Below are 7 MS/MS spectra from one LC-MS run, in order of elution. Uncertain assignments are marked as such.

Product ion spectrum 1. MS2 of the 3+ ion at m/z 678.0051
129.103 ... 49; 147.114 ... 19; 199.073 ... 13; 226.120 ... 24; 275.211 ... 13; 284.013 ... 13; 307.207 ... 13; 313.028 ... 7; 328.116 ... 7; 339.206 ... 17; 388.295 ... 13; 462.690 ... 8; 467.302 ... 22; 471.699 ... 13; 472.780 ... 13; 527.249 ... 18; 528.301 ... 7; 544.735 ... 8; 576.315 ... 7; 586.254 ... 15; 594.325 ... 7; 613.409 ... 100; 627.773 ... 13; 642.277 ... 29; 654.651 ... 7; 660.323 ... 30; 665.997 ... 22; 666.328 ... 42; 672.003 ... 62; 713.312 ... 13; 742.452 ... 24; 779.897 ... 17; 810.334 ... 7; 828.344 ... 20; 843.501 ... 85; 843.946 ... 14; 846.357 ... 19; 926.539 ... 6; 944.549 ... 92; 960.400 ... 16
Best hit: ESEKADAN[+0.9840]NQTTEPQLKK (likely, 80%) / ESEKADANN[+0.9840]QTTEPQLKK (long shot, 10%)
Same sequence; the site is what is uncertain.
Ion assignments, taking the likeliest candidate:
129.10: y1-H2O+
147.11: y1+
199.07: b2-H2O+
226.12: int(PQ)
275.21: y2+
307.21: y5++
328.12: b3-H2O+
339.21: int(PQL)
388.30: y3+
467.30: int(PQLK)
471.70: b9-H2O++
472.78: y8++
527.25: b5-H2O+
528.30: y9-NH3++
544.74: b10++
586.25: b11-H2O++
613.41: y5+
642.28: b6-H2O+
672.00: precursor-H2O+++
713.31: b7-H2O+
742.45: y6+
779.90: y14++
828.34: b8-H2O+
843.50: y7+
843.95: y15++
846.36: b8+
926.54: y8-H2O+
944.55: y8+
960.40: b9+

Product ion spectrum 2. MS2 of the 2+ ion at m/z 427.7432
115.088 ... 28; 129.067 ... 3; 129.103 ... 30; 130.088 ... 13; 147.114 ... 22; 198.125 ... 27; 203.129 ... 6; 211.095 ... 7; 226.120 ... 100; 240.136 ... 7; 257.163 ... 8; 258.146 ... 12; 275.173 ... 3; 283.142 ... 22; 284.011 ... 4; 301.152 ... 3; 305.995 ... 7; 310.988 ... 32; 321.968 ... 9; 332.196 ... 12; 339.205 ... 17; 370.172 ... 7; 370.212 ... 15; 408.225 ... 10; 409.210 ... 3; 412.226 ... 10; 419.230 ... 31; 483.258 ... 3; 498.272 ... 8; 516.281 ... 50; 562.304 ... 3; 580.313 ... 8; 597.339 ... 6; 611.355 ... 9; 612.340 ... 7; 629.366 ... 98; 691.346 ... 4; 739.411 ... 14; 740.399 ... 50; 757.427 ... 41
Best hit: PQLSPGQK (near certain, 99%)
Ion assignments:
129.10: y1-H2O+
130.09: y1-NH3+
147.11: y1+
198.13: a2+
226.12: b2+
257.16: y2-H2O+
258.15: y2-NH3+
275.17: y2+
283.14: int(PGQ)
332.20: y3+
339.21: b3+
370.17: int(SPGQ)
370.21: y7-H2O++
408.23: b4-H2O+
409.21: b4-NH3+
412.23: y4-NH3+
419.23: precursor-NH3++
498.27: y5-H2O+
516.28: y5+
562.30: b6-H2O+
580.31: b6+
611.36: y6-H2O+
612.34: y6-NH3+
629.37: y6+
691.35: b7-NH3+
739.41: y7-H2O+
740.40: y7-NH3+
757.43: y7+

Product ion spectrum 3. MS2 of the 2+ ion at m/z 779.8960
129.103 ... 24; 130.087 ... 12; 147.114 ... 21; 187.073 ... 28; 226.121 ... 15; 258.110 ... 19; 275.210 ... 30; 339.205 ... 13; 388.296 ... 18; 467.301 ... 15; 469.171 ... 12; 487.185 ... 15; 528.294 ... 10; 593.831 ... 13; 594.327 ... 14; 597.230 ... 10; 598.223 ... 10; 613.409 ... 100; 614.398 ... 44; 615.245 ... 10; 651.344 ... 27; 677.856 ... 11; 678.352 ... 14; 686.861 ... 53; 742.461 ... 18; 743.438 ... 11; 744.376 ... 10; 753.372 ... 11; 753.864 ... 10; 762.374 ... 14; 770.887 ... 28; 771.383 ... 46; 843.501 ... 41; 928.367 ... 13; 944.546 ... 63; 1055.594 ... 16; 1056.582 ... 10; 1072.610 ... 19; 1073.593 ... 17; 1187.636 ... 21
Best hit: ADANN[+0.9840]QTTEPQLKK (likely, 75%) / ADANNQ[+0.9840]TTEPQLKK (long shot, 15%)
Same sequence; the site is what is uncertain.
Ion assignments, taking the likeliest candidate:
129.10: y1-H2O+
130.09: y1-NH3+
147.11: y1+
187.07: b2+
226.12: int(PQ)
258.11: b3+
275.21: y2+
339.21: int(PQL)
388.30: y3+
467.30: int(PQLK)
469.17: b5-H2O+
487.19: b5+
528.29: y9-NH3++
594.33: y10++
597.23: b6-H2O+
613.41: y5+
615.25: b6+
651.34: y11++
677.86: y12-H2O++
678.35: y12-NH3++
686.86: y12++
744.38: y13++
770.89: precursor-H2O++
771.38: precursor-NH3++
843.50: y7+
928.37: b9-H2O+
944.55: y8+
1072.61: y9+
1187.64: y10+

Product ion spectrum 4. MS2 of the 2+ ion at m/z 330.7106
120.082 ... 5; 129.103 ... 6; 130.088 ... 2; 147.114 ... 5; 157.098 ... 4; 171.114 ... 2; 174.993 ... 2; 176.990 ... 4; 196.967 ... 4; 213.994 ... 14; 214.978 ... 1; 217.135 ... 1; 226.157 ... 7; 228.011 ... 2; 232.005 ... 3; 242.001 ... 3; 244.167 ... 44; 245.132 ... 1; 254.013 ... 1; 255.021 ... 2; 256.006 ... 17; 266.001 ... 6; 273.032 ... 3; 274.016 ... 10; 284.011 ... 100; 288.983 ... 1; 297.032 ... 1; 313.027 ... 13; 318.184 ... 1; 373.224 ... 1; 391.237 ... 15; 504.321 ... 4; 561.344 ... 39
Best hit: VGIFPK (near certain, 99%)
Ion assignments:
120.08: immonium F
129.10: a2+
130.09: y1-NH3+
147.11: y1+
157.10: b2+
226.16: y2-H2O+
244.17: y2+
318.18: int(GIF)
373.22: y3-H2O+
391.24: y3+
504.32: y4+
561.34: y5+

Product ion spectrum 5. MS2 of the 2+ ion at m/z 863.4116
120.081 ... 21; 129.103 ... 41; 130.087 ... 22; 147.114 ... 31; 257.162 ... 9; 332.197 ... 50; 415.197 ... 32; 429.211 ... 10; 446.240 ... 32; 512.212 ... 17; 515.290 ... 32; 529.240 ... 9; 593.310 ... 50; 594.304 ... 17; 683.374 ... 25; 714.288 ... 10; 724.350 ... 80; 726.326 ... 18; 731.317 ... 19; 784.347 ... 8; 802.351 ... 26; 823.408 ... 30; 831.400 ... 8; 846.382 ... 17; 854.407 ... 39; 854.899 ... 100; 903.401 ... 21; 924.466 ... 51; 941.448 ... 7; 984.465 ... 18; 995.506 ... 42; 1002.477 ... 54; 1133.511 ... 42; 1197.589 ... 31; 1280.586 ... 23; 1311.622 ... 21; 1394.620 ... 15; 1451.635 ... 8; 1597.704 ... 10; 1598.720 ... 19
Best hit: KGNDNW[+15.9949]ATVMFNGQK (near certain, 99%)
Ion assignments:
120.08: immonium F
129.10: y1-H2O+
130.09: y1-NH3+
147.11: y1+
257.16: y2-H2O+
332.20: y3+
415.20: b4+
429.21: y4-NH3+
446.24: y4+
512.21: b5-NH3+
529.24: b5+
593.31: y5+
714.29: b6-NH3+
724.35: y6+
726.33: b13++
731.32: b6+
784.35: b7-H2O+
802.35: b7+
823.41: y7+
854.41: precursor-H2O++
854.90: precursor-NH3++
903.40: b8+
924.47: y8+
984.47: b9-H2O+
995.51: y9+
1002.48: b9+
1133.51: b10+
1197.59: y10+
1280.59: b11+
1311.62: y11+
1394.62: b12+
1451.64: b13+
1597.70: y14+

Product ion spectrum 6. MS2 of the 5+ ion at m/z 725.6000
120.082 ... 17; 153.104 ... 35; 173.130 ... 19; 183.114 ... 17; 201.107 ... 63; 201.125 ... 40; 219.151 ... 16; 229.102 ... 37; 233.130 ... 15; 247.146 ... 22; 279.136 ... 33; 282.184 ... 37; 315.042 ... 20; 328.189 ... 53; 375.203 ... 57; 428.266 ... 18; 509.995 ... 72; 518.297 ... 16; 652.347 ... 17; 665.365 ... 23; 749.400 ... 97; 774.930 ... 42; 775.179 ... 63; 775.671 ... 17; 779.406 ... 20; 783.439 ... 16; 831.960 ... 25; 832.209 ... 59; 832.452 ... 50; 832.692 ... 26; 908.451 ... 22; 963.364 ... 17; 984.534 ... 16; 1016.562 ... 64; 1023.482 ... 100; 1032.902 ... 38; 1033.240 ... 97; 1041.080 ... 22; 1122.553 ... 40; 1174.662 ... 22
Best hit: LSVPMPYTLKVHYKYTVVMKTQPGLPYSQVR (toss-up, 60%) / something unlisted (toss-up, 40%)
Ion assignments:
173.13: a2+
183.11: b2-H2O+
201.13: b2+
282.18: b3-H2O+
375.20: y6++
652.35: y5+
749.40: y6+
984.53: b9-H2O+
1016.56: y9+
1032.90: y26+++
1033.24: y26+++ M+1

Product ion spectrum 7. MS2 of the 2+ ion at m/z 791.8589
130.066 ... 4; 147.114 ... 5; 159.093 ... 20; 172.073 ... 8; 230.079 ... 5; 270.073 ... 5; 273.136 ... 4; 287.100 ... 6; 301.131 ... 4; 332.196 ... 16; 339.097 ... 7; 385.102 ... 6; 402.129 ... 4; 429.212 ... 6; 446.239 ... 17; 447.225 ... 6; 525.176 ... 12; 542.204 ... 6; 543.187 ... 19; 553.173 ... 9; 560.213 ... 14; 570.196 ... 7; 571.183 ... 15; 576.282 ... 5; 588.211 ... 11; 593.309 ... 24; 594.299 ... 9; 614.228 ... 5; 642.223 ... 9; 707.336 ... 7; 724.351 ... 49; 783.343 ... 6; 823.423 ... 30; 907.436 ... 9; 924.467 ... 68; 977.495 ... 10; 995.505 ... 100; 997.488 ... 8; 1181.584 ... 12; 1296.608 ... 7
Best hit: GNDN[+0.9840]WATVMFNGQK (near certain, 98%)
Ion assignments:
147.11: y1+
159.09: immonium W
172.07: b2+
230.08: int(ND)
270.07: b3-NH3+
287.10: b3+
332.20: y3+
385.10: b4-NH3+
402.13: b4+
429.21: y4-NH3+
446.24: y4+
560.21: a5+
570.20: b5-H2O+
571.18: b5-NH3+
576.28: y5-NH3+
588.21: b5+
593.31: y5+
642.22: b6-NH3+
724.35: y6+
783.34: precursor-NH3++
823.42: y7+
907.44: y8-NH3+
924.47: y8+
977.50: y9-H2O+
995.51: y9+
1181.58: y10+
1296.61: y11+

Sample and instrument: Sample from Homo sapiens. The protease used was trypsin. Fragment ions were generated by HCD.